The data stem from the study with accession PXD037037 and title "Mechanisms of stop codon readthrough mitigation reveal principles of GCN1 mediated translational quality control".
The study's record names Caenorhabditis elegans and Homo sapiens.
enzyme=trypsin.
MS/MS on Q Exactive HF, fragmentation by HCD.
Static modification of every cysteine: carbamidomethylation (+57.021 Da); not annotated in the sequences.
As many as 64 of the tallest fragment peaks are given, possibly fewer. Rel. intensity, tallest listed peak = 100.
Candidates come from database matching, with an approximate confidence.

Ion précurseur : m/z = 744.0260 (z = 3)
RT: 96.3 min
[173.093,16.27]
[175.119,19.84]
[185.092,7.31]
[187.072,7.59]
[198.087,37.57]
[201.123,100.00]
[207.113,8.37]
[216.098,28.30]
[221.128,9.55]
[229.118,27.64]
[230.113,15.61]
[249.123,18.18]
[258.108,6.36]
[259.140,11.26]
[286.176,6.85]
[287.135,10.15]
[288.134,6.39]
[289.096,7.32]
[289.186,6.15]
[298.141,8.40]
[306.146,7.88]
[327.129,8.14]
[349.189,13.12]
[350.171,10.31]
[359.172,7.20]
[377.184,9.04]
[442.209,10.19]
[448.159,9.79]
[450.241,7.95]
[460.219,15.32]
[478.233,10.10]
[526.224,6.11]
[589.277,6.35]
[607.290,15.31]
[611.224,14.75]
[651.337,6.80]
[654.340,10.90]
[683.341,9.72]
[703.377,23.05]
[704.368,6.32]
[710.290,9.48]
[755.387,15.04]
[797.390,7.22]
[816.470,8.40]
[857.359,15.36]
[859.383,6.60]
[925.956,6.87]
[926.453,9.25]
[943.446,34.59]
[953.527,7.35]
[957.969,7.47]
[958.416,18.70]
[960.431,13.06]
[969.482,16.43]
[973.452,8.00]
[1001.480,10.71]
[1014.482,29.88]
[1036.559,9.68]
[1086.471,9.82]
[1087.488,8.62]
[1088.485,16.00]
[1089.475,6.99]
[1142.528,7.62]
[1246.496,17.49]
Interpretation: DLSSSFVEHQM(ox)HIAQLSER
Posterior probability: 0.90
Mods: oxidation on M11
Chemical formula: C94H148N28O33S
Monoisotopic mass: 2229.0484 Da
Bond coverage: 8 of 18
Species: Caenorhabditis elegans
Observed mass: 2229.056 Da
Order not fixed by the main ion series: D1-L2, S4-F6, V7-E8, H9-M11, A14-E18
Interpreted peaks: {"201.12": "a2", "229.12": "b2", "703.38": "y6", "175.12": "y1", "969.48": "y17-64^2+", "1001.48": "y17^2+", "287.14": "y2-17", "683.34": "y11^2+", "1036.56": "y9-64", "298.14": "b3-18", "816.47": "y7", "957.97": "y16^2+", "953.53": "y8", "797.39": "y13^2+", "651.34": "y11-64^2+"}